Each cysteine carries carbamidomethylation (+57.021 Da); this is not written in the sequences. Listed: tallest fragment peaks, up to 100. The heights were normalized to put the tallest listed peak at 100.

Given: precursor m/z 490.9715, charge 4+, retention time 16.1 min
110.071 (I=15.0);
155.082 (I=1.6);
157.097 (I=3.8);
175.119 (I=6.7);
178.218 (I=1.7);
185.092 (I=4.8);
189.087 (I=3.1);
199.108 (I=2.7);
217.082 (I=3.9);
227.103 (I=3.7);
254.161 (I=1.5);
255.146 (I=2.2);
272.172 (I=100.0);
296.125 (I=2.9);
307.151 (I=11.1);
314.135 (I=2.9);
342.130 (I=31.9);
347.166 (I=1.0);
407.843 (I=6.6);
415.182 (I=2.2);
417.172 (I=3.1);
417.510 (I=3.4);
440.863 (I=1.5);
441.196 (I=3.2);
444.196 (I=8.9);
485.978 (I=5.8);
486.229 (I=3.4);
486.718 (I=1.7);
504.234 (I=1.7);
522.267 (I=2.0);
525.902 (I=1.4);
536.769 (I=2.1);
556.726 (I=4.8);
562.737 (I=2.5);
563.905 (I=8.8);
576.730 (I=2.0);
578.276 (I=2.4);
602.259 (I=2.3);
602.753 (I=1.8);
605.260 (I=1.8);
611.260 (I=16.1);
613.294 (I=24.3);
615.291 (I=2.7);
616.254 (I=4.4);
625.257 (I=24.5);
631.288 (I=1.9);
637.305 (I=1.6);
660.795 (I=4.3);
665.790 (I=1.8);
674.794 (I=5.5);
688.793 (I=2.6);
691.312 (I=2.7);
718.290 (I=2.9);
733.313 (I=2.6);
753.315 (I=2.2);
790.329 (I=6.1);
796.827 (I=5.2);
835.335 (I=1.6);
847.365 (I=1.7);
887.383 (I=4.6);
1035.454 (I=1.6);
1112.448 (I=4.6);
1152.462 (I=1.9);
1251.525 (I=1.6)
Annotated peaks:
m/z 175.119: y1 +R
m/z 272.172: y2 +P
m/z 613.294: y5 +PED
m/z 307.151: y5++
m/z 185.092: b2 +PS
m/z 314.135: b3 +E
m/z 415.182: b4 +T
m/z 718.290: b7 +STD
m/z 1112.448: b10 +EHQ
m/z 556.726: b10++
m/z 625.257: b11++ +H
m/z 417.172: b11+++
m/z 674.794: b12++ +V
m/z 563.905: b15+++ +PED
m/z 254.161: y2-H2O
m/z 255.146: y2-NH3
m/z 296.125: b3-H2O
m/z 616.254: b11-H2O++
m/z 665.790: b12-H2O++
m/z 157.097: a2
m/z 486.718: precursor-NH3++++
m/z 189.087: int(TS)
m/z 199.108: int(PE-CO)
m/z 217.082: int(SE)
m/z 227.103: int(PE)
m/z 342.130: int(PED)
m/z 441.196: int(VPED)
m/z 110.071: immonium H
m/z 417.510: b11+++ iso1
What it could be:
1. PSETSTDEHQHVPEDPR (0.99)
Modified residues: none; Elemental formula: C80H121N25O33; Calculated mass: 1959.8559 Da; Precursor error: +0.5 ppm

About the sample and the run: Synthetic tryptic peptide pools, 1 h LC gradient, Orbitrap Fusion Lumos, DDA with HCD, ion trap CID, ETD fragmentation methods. Recorded for this sample: run type: standard; material: synthetic tryptic peptide pool. The fragmentation method was HCD. Material: synthetic peptides.